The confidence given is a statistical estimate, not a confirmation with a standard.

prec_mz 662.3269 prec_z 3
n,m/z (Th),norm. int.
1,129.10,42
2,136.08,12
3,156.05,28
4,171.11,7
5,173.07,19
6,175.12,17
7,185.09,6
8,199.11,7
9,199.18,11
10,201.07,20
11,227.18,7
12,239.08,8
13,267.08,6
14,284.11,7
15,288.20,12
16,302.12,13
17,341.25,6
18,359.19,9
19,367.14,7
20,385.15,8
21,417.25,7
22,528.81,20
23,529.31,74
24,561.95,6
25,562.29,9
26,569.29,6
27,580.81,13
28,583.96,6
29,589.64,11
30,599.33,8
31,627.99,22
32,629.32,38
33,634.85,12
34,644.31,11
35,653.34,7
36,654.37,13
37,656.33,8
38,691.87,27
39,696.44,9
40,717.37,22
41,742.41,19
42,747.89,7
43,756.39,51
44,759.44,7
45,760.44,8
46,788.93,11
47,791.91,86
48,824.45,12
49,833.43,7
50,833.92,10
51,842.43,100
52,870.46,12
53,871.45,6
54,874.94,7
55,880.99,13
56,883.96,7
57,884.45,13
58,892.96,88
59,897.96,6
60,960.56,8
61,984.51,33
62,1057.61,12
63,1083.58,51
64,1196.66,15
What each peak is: y_1 +R at 175.12 | y_10++ at 599.33 | y_11++ +A at 634.85 | y_12++ +N at 691.87 | y_13++ +E at 756.39 | y_14++ +A at 791.91 | y_15++ +T at 842.43 | y_16++ +T at 892.96 | y_17+++ +P at 627.99 | b_2 +CP at 201.07 | b_3 +T at 302.12 | y_3-H2O at 359.19 | y_15-H2O++ at 833.43 | y_15-NH3++ at 833.92 | y_16-NH3++ at 884.45 | b_3-H2O at 284.11 | b_4-H2O at 385.15 | a_2 at 173.07 | p-H2O+++ at 656.33 | internal PT-CO at 171.11 | internal PT at 199.11
Rank 1: CPTTAENAHERLATLAMR 0.90
Modified residues: none | Precursor error: -1.5 ppm | Intensity explained: 46% | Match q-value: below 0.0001 | From protein: Beta-ketoacyl-[acyl-carrier-protein] synthase III (fabH, B2UPJ0) | Species: Akkermansia muciniphila | Order taken from the database: H9-M17
Apparently also in the isolation window: KIVNQLPDELR, charge 2, m/z 662.88; its peaks: y_2 at 288.20 | b_3 at 341.25 | y_3 at 417.25 | y_5 at 629.32 | b_6 at 696.44 | y_6 at 742.41 | y_8 at 984.51 | y_9 at 1083.58 | y_10 at 1196.66

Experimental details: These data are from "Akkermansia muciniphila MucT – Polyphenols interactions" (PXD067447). The origin of the sample is Akkermansia muciniphila ATCC BAA-835. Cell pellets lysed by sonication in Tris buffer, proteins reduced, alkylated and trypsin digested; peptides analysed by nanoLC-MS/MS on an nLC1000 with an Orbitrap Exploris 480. The sample: strain: MucT (ATCC BAA-835); material: cells; medium: basal medium; treatment: vehicle control; time: 12 h. The proteins were cleaved with trypsin. Acquired on Orbitrap Exploris 480 with HCD.